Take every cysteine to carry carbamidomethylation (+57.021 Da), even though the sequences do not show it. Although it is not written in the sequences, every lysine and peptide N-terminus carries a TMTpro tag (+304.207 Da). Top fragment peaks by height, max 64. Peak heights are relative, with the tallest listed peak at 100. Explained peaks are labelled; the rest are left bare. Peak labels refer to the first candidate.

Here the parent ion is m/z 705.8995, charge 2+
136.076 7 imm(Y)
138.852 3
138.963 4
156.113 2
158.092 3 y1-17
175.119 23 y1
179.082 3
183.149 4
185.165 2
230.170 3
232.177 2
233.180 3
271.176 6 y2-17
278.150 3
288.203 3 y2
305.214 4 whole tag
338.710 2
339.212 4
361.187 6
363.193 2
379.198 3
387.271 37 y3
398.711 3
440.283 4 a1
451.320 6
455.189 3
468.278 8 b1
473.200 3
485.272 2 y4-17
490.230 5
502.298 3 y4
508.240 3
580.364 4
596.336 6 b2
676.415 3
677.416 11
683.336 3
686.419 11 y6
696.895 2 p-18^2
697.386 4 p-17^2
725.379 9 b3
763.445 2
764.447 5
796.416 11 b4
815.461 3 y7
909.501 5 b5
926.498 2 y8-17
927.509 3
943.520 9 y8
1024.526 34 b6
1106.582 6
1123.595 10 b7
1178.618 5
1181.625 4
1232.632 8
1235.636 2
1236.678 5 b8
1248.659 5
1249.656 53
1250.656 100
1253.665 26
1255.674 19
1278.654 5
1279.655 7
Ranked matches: {"YQEALDVIR": "firm"}
Modified residues: only the fixed ones
Monoisotopic mass: 1409.7839 Da
Mass error: +0.4 ppm
Matched intensity: 38%
Bond coverage: 8 of 8
From protein: N-alpha-acetyltransferase 25, NatB auxiliary subunit (Naa25, Q8BWZ3)
Position in protein: 209-217
Residues whose order the peaks leave open: none

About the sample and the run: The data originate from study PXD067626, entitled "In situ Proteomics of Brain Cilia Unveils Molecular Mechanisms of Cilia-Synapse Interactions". This one is from Mus musculus. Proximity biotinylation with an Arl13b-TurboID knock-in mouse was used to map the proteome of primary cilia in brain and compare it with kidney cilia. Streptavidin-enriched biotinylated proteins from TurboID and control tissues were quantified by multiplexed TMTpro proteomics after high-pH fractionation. Recorded for this sample: extract: streptavidin-enriched biotinylated proteins; fraction: fraction 4. Enzymatic digestion was performed using trypsin. Ion dissociation was performed by HCD.